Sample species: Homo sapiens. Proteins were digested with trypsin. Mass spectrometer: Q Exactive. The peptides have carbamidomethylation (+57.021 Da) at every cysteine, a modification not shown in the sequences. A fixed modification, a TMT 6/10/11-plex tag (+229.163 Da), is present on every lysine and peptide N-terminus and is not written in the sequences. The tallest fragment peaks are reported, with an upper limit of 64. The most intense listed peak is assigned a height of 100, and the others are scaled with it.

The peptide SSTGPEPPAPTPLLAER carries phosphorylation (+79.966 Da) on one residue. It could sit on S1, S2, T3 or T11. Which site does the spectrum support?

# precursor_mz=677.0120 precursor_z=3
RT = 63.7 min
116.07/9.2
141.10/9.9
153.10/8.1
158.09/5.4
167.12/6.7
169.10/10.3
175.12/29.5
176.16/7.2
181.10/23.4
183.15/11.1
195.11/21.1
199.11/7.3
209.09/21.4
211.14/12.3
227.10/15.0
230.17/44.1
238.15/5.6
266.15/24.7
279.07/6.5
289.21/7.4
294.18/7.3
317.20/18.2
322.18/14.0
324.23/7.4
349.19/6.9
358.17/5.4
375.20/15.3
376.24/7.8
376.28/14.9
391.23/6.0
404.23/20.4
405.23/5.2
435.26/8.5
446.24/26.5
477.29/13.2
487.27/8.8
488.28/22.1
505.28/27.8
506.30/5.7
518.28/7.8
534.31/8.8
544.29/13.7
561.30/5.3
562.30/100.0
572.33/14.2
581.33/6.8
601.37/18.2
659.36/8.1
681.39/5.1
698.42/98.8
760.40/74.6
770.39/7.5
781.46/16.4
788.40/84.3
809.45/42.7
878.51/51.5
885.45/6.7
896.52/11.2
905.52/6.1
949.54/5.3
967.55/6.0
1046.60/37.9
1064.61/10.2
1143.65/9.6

The site of modification is T11; the peptide is SSTGPEPPAPT(ph)PLLAER. When tested against b_3 at 505.28, b_4 at 562.30 and b_6 at 788.40, the placement at T11 holds and the placement at T3 does not. The evidence from b_3 at 505.28, b_4 at 562.30 and b_6 at 788.40 fits T11 and not S2. On the basis of b_3 at 505.28, b_4 at 562.30 and b_6 at 788.40, the site that fits is T11, not S1.

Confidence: confident
Peak identities: 141.10 int. PA-28, 158.09 y_1-17, 167.12 int. PP-28, 169.10 int. PA, 175.12 y_1, 183.15 int. PL-28, 195.11 int. PP, 199.11 int. PE-28, 209.09 int. PE-18, 211.14 int. PL, 227.10 int. PE, 230.17 cleaved tag, 266.15 int. PPA, 279.07 int. PT(ph), 289.21 a_1, 317.20 b_1, 324.23 int. PLL, 358.17 y_3-17, 375.20 y_3, 376.24 a_2, 391.23 y_7-98^2+, 404.23 b_2, 477.29 a_3, 487.27 b_3-18, 488.28 y_4, 505.28 b_3, 534.31 a_4, 544.29 b_4-18, 562.30 b_4, 572.33 y_11-98^2+, 601.37 y_5, 659.36 b_5, 681.39 y_6-17, 698.42 y_6, 760.40 a_6, 770.39 b_6-18, 781.46 y_7-98, 788.40 b_6, 878.51 y_8-98, 885.45 b_7, 949.54 y_9-98, 1046.60 y_10-98, 1143.65 y_11-98